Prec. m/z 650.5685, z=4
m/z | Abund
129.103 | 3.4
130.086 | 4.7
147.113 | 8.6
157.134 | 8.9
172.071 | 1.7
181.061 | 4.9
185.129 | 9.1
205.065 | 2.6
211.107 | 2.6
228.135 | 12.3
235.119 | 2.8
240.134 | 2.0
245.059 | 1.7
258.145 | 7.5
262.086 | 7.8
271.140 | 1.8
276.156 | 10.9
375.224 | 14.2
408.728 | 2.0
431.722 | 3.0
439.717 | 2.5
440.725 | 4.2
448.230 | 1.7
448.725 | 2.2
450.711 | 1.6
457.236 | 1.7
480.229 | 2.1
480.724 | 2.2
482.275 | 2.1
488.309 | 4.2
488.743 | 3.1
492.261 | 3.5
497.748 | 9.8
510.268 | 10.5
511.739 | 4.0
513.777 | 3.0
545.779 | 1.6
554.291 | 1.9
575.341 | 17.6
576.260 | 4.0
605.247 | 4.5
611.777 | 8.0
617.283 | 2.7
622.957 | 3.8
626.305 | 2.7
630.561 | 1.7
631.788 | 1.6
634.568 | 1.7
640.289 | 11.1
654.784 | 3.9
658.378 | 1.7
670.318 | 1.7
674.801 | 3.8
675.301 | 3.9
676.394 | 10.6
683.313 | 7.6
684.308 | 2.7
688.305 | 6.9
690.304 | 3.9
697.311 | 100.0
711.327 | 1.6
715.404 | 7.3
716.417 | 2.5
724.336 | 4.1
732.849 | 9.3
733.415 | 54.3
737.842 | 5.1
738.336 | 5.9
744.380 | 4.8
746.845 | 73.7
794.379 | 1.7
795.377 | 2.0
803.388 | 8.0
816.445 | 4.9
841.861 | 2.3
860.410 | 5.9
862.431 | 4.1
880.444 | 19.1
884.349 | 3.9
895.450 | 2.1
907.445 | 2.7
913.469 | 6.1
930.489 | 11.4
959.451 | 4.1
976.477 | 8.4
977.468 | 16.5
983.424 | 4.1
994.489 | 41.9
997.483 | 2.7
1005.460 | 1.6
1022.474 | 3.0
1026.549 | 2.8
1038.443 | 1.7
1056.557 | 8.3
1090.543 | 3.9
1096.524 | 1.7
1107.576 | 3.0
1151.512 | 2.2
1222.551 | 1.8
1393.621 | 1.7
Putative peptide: LATSHPHYDEAGNVLNM[+15.9949]GTSIVEK, 99%
Modifications: oxidation on M17
Molecular formula: C111H175N31O39S
Calculated mass: 2598.2384 Da
Error: +2.5 ppm
Matched intensity: 82%
Cleavages seen: 19 of 23
Species: Homo sapiens
Measured neutral mass: 2598.245 Da
What each peak is: 147.11 -> y1 | 276.16 -> y2 | 375.22 -> y3 | 488.31 -> y4 | 575.34 -> y5 | 676.39 -> y6 | 733.42 -> y7 | 880.44 -> y8 | 440.73 -> y8 2+ | 994.49 -> y9 | 497.75 -> y9 2+ | 1107.58 -> y10 | 554.29 -> y10 2+ | 185.13 -> b2 | 510.27 -> b5 | 744.38 -> b7 | 907.45 -> b8 | 1022.47 -> b9 | 511.74 -> b9 2+ | 1151.51 -> b10 | 576.26 -> b10 2+ | 1222.55 -> b11 | 611.78 -> b11 2+ | 640.29 -> b12 2+ | 1393.62 -> b13 | 697.31 -> b13 2+ | 746.85 -> b14 2+ | 803.39 -> b15 2+ | 860.41 -> b16 2+ | 622.96 -> b17 3+ | 129.10 -> y1-H2O | 130.09 -> y1-NH3 | 258.15 -> y2-H2O | 658.38 -> y6-H2O | 715.40 -> y7-H2O | 816.45 -> y8-CH4SO | 862.43 -> y8-H2O | 408.73 -> y8-CH4SO 2+ | 431.72 -> y8-H2O 2+ | 930.49 -> y9-CH4SO | 976.48 -> y9-H2O | 977.47 -> y9-NH3 | 488.74 -> y9-H2O 2+ | 1090.54 -> y10-NH3 | 545.78 -> y10-NH3 2+ | 492.26 -> b5-H2O | 688.31 -> b13-H2O 2+ | 737.84 -> b14-H2O 2+ | 738.34 -> b14-NH3 2+ | 794.38 -> b15-H2O 2+ | 157.13 -> a2 | 482.28 -> a5 | 634.57 -> p-CH4SO 4+ | 172.07 -> int(GN) | 205.07 -> int(M[+15.9949]G) | 228.14 -> int(LN) | 235.12 -> int(HP) | 262.09 -> int(NM[+15.9949]) | 271.14 -> int(GNV)

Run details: Sample: Homo sapiens. Peptide fragmentation: HCD.